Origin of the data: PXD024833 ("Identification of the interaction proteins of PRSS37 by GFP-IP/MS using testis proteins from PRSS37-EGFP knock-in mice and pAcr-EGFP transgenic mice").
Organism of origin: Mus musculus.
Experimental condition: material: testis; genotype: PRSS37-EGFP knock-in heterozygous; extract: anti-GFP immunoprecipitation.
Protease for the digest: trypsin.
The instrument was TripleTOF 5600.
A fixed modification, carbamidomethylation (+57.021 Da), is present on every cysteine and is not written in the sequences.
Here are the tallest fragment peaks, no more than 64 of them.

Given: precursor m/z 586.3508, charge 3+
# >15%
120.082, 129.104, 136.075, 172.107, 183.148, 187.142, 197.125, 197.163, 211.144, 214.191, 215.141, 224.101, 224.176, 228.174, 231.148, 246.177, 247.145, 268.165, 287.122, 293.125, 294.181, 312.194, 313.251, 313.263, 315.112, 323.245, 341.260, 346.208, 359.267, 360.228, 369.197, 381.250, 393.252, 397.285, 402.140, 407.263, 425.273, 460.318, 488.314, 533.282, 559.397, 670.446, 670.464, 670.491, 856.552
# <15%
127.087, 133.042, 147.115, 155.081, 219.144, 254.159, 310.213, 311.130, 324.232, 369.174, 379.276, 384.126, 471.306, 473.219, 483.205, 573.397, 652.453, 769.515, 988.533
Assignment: KIVFVPGCSVPLTIVK
Estimated confidence: 99%
Modifications: only the fixed ones
Precursor error: -0.9 ppm
Backbone bonds with an ion: 10 of 15
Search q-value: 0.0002
Organism: Mus musculus
Labelled peaks: [(120.082, "Imm-F"), (129.104, "y1-H2O"), (133.042, "Imm-C(cam)"), (147.115, "y1"), (214.191, "a2"), (224.176, "b2-H2O"), (246.177, "y2"), (294.181, "PLT-H2O internal"), (310.213, "VPL internal"), (312.194, "PLT internal"), (313.263, "a3"), (315.112, "PGC internal"), (323.245, "b3-H2O"), (324.232, "b3-NH3"), (341.260, "b3"), (359.267, "y3"), (360.228, "IVF internal"), (425.273, "PLTI internal"), (460.318, "y4"), (488.314, "b4"), (573.397, "y5"), (670.446, "y6"), (769.515, "y7"), (856.552, "y8"), (988.533, "b9")]